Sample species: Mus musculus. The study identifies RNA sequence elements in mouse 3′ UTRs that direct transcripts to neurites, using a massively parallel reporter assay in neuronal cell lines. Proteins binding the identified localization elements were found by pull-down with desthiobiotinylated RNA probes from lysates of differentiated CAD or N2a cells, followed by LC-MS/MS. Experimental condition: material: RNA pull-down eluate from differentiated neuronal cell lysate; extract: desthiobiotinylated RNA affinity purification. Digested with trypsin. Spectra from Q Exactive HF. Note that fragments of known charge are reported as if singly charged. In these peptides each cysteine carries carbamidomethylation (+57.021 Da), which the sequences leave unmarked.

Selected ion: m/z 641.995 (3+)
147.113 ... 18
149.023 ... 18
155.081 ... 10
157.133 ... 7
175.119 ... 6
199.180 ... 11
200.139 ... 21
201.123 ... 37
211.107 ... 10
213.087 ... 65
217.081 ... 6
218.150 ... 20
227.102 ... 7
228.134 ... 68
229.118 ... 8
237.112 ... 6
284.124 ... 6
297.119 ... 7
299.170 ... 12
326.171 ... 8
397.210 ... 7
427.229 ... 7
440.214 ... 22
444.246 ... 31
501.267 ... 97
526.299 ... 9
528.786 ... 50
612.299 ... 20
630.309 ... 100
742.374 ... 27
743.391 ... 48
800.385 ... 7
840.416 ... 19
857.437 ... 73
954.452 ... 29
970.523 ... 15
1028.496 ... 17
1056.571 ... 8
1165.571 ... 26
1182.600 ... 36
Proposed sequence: VQANLDTPDINIEGPEAK, probability 99%
Intensity explained: 86% | Backbone bonds with an ion: 12 of 17 | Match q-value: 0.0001 | Protein: AHNAK nucleoprotein (Ahnak, E9Q616) | Location: 4944-4961 | Observed mass: 1922.963 Da
Ions assigned:
147.11: y1
218.15: y2
444.25: y4
501.27: y5
630.31: y6
743.39: y7
857.44: y8
970.52: y9
1182.60: y11
228.13: b2
299.17: b3
526.30: b5
742.37: b7
954.45: b9
201.12: y2-NH3
612.30: y6-H2O
840.42: y8-NH3
1165.57: y11-NH3
211.11: b2-NH3
200.14: a2
155.08: GP internal
213.09: PD internal
217.08: DT internal
227.10: PE internal
229.12: LD internal
284.12: EGP internal
326.17: PDI internal
397.21: IEGP internal
427.23: QANL internal
440.21: PDIN internal